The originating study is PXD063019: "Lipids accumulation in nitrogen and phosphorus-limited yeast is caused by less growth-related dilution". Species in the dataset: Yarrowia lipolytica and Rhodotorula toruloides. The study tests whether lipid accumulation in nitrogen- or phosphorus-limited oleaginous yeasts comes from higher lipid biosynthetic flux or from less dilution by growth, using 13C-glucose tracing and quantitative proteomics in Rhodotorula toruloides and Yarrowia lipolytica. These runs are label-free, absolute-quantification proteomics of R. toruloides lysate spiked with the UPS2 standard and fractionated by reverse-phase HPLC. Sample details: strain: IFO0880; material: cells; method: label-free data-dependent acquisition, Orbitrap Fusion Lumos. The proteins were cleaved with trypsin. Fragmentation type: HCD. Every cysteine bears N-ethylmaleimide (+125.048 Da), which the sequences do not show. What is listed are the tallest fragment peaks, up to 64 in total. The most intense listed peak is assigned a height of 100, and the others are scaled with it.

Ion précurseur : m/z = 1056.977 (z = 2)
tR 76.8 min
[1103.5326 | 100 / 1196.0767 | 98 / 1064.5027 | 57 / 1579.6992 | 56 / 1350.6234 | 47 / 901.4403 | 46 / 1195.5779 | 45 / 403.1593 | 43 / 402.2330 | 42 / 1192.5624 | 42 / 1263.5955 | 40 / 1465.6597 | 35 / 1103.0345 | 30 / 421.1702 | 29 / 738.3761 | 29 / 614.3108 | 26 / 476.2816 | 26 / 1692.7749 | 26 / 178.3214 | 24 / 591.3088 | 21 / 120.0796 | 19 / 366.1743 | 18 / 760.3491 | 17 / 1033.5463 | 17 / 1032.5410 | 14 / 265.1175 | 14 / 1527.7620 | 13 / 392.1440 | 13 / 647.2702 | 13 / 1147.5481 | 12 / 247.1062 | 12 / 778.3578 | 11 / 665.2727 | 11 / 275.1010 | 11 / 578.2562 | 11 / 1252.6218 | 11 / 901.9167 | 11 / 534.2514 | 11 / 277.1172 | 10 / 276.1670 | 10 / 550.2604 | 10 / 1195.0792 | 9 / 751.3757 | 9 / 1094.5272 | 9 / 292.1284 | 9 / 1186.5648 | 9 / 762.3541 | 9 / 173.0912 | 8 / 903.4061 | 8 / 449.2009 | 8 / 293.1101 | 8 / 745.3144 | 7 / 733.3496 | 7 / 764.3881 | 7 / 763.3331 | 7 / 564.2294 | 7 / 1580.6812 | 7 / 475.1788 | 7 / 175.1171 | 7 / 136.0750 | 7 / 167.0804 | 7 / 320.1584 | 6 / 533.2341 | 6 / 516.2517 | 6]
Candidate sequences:
  EYQLNDSAQYYFDSITR, 99%
PTMs: none
Order not fixed by the main ion series: E1-Y2, S14-I15
Identified fragments: y8 1064.5027, y13 1579.6992, y11 1350.6234, y7 901.4403, b3-H2O 403.1593, y9 1192.5624, y10 1263.5955, y12 1465.6597, b3 421.1702, y6 738.3761, y4 476.2816, y14 1692.7749, y5 591.3088, Imm-F 120.0796, a2 265.1175, b2-H2O 275.1010, y15-H2O++ 901.9167, b4 534.2514, y2 276.1670, int(YQ) 292.1284, b2 293.1101, b6-H2O 745.3144, b6 763.3331, y1 175.1171, Imm-Y 136.0750